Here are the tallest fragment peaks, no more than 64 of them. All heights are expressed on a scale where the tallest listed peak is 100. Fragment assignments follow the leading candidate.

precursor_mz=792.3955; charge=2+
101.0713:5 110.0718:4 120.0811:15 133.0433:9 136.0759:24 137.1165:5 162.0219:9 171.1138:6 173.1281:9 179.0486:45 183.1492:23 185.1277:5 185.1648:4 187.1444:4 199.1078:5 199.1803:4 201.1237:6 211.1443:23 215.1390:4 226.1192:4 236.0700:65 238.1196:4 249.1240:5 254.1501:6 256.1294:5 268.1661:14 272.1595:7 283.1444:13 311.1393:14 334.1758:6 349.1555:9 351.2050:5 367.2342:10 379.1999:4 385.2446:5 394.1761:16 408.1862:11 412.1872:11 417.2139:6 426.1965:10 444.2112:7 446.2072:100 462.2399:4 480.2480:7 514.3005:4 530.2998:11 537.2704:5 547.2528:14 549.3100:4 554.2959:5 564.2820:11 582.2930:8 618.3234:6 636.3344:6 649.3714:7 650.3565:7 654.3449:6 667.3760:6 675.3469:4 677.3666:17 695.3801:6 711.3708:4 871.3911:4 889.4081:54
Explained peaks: 179.05 is y1 +C[+57.0215] | 236.07 is y2 +G | 349.16 is y3 +L | 446.21 is y4 +P | 547.25 is y5 +T | 889.41 is y9 | 311.14 is b2 +YF | 412.19 is b3 +T | 582.29 is b5 +LG | 695.38 is b6 +L | 871.39 is y9-H2O | 394.18 is b3-H2O | 564.28 is b5-H2O | 677.37 is b6-H2O | 283.14 is a2 | 554.30 is a5 | 171.11 is int LG | 183.15 is int LP-CO | 187.14 is int TL-CO | 199.11 is int PT | 211.14 is int LP | 215.14 is int TL | 238.12 is int PTG-H2O | 249.12 is int FT | 254.15 is int TLG-H2O | 256.13 is int PTG | 268.17 is int GLP | 272.16 is int TLG | 385.24 is int TLGL | 444.21 is int PTGST | 120.08 is immonium F | 133.04 is immonium C(cam) | 136.08 is immonium Y
Top candidate: YFTLGLPTGSTPLGC[+57.0215] 99%
PTMs: carbamidomethylation on C15
Formula: C72H110N16O22S
Mass error: +4.0 ppm
Neutral mass: 1582.776 Da
Residues the ladder does not order: Y1-F2, L4-G5, P7-S10

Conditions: The biological source of the sample is Homo sapiens. Sample conditions: material: formalin-fixed paraffin-embedded tumor tissue; clinical group: diffuse large B-cell lymphoma; mixed: patient tumor and super-SILAC cell line standard; extract: tryptic peptides, strong anion exchange fractionation. Frag. method: HCD.